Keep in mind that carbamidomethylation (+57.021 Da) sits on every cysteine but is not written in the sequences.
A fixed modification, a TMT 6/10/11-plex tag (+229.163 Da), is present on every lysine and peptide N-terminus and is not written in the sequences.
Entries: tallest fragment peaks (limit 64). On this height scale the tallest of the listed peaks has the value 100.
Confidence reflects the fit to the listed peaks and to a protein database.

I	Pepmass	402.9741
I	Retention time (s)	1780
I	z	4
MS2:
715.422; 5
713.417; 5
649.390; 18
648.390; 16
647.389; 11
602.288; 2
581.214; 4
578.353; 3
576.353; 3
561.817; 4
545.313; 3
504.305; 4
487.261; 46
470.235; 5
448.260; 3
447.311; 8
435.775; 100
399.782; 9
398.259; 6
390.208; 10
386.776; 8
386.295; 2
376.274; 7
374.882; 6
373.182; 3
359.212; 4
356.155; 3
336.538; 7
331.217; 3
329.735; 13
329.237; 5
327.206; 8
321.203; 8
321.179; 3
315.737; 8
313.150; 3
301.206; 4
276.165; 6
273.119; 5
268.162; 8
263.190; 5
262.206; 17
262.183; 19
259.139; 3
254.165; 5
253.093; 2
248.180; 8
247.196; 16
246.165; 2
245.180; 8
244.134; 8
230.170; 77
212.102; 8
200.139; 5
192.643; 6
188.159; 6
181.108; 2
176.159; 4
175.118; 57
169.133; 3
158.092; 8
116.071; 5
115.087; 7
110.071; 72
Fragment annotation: immonium H at 110.071 | y1-17 at 158.092 | y1 at 175.118 | internal-PN at 212.102 | tag ion at 230.170 | y4^2 at 244.134 | internal-DH at 253.093 | y2-17 at 259.139 | y2 at 276.165 | b1 at 301.206 | internal-PNT at 313.150 | b2^2 at 329.735 | b5^3 at 336.538 | y3-17 at 373.182 | b6^3 at 374.882 | y3 at 390.208 | b4^2 at 435.775 | y4-17 at 470.235 | y4 at 487.261 | b5^2 at 504.305 | b6^2 at 561.817 | y5 at 602.288
Possible peptides: {"AKPDHDPNTR": "99%"}
Formula: C63[13C]8H115N19[15N]2O21
Calculated mass: 1607.8785 Da
Matched intensity: 61%
Bond coverage: 8 of 9
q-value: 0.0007
Protein: 5'-3' exoribonuclease 1 (Xrn1, P97789)
Position in protein: 190-199
Protein's organism: Mus musculus
Residues the ladder does not order: P3-D4

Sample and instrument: Derived from Mus musculus. Conditions of this sample: material: CD4+ T cell blasts; extract: streptavidin affinity purification; mixed: p110δ-AviTag vs control pull-down, unstimulated vs TCR-stimulated. For digestion, trypsin was used. Instrument: Q Exactive Plus (fragmentation by HCD).